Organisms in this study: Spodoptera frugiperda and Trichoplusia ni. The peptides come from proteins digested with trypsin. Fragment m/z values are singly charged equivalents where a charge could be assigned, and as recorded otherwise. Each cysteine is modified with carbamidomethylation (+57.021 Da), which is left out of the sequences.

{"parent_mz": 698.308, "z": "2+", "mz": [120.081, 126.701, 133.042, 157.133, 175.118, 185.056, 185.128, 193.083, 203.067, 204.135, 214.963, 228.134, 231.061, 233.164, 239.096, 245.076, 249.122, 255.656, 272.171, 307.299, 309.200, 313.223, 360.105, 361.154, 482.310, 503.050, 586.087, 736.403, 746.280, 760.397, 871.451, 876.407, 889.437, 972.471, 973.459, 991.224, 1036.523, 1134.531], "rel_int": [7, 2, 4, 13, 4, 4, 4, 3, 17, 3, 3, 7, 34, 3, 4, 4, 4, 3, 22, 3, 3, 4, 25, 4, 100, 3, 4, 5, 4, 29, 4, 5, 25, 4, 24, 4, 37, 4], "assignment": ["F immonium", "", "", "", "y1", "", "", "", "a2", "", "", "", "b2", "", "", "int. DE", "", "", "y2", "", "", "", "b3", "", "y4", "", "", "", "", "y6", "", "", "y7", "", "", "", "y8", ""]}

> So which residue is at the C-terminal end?
Arginine (R)

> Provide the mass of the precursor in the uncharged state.
1394.601 Da, obtained as 2 × (m/z − 1.00728).

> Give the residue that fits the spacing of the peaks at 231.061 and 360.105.
They sit 129.044 apart, and that matches glutamate (E) (residue mass 129.043).

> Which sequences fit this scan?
{"DDEFEYDPIPR": "very strong"}

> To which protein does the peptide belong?
18S rRNA (pseudouridine-N1)-methyltransferase (LOC113492521, A0A7E5VBY9, Trichoplusia ni), residues 11 to 21.

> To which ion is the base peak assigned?
Identity of m/z 482.310: y4 - the last 4 residues (PIPR), charge 1+.

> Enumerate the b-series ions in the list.
b2 and b3.